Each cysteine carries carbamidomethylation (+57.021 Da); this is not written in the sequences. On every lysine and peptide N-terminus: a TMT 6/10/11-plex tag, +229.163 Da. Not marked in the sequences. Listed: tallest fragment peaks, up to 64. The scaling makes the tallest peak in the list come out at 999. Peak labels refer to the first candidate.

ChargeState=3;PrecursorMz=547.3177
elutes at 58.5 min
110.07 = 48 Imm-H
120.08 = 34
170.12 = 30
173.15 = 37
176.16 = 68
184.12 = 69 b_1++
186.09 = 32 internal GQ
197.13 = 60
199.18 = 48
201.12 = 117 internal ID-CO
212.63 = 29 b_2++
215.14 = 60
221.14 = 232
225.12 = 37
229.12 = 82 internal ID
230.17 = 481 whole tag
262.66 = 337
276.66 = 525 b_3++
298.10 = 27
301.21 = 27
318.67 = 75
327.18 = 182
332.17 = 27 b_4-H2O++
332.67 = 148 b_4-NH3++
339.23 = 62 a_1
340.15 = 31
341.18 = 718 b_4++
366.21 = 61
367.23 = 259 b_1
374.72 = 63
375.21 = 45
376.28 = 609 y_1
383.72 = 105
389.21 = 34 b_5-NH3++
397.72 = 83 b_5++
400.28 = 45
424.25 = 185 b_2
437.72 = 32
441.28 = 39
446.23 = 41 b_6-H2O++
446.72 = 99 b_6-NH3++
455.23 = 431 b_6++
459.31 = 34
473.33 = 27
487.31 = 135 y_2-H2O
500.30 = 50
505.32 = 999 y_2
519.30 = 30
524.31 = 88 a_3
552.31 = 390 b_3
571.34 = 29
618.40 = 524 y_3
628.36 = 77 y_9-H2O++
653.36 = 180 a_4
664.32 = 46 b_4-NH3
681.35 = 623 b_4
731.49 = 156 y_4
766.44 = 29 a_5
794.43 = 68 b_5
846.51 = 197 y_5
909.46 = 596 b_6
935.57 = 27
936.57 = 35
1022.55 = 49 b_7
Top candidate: HGQEIDLLEK
Conf.: 99%
Mods: only the fixed ones
Formula: C67[13C]8H124N16[15N]2O22
Calculated mass: 1638.9347 Da
Precursor mass error: -2.1 ppm
Matched intensity: 81%
Protein match: Lamin Dm0 (Lam, P08928)
Taxon: Drosophila melanogaster
Measured neutral mass: 1638.931 Da

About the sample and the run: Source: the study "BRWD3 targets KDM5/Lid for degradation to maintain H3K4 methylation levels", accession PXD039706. This one is from Drosophila melanogaster. Sample details: material: embryos; time: 18-24 h after egg laying; extract: anti-HA immunoprecipitation; mixed conditions: BRWD3-HA IP and Oregon-R control IP, 3 replicates each. Digestion enzyme: trypsin. Spectra were recorded on Orbitrap Fusion using HCD fragmentation.